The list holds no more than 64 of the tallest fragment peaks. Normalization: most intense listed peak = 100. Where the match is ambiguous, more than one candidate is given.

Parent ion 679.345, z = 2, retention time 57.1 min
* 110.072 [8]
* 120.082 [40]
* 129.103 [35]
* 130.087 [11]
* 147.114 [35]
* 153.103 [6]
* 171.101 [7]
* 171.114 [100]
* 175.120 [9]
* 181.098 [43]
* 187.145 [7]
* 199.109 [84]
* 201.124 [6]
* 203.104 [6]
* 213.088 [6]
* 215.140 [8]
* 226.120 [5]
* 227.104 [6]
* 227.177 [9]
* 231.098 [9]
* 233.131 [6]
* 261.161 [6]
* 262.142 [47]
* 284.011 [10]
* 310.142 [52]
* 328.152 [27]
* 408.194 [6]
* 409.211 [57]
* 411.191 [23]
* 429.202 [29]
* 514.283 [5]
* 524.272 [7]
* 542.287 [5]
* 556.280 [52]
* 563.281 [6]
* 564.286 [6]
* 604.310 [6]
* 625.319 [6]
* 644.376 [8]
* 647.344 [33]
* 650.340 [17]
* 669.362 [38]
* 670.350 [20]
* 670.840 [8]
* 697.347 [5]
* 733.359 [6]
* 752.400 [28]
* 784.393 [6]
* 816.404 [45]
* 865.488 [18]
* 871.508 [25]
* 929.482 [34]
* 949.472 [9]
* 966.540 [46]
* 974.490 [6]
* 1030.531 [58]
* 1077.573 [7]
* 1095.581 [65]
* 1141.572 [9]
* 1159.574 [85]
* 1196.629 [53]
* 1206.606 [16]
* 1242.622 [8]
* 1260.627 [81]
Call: PTETLM(+15.99)LFFDK (near certain)
PTMs: oxidation on M6
Theoretical neutral mass: 1356.6635 Da
Protein match: Tumor necrosis factor receptor superfamily member 10A (TNFRSF10A, O00220)
Species: Homo sapiens
Precursor neutral mass: 1356.675 Da
Peaks accounted for:
imm. F 120.08
y1-18 129.10
y1-17 130.09
y1 147.11
a2 171.11
b2-18 181.10
internal TL-28 187.15
b2 199.11
internal TE-28 203.10
internal TE-18 213.09
internal TL 215.14
internal TE 231.10
internal LF 261.16
y2 262.14
b3-18 310.14
b3 328.15
y3 409.21
b4-18 411.19
b4 429.20
b5-18 524.27
b5 542.29
y4 556.28
b6-64 625.32
p-64^2 647.34
y5 669.36
p-18^2 670.35
p-17^2 670.84
y6-64 752.40
b7-18 784.39
y6 816.40
y7-64 865.49
y7 929.48
b8 949.47
y8-64 966.54
y8 1030.53
y9-64 1095.58
y9-18 1141.57
y9 1159.57
y10-64 1196.63
y10-18 1242.62
y10 1260.63

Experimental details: Sample source (organism): Homo sapiens. Fragmentation = HCD.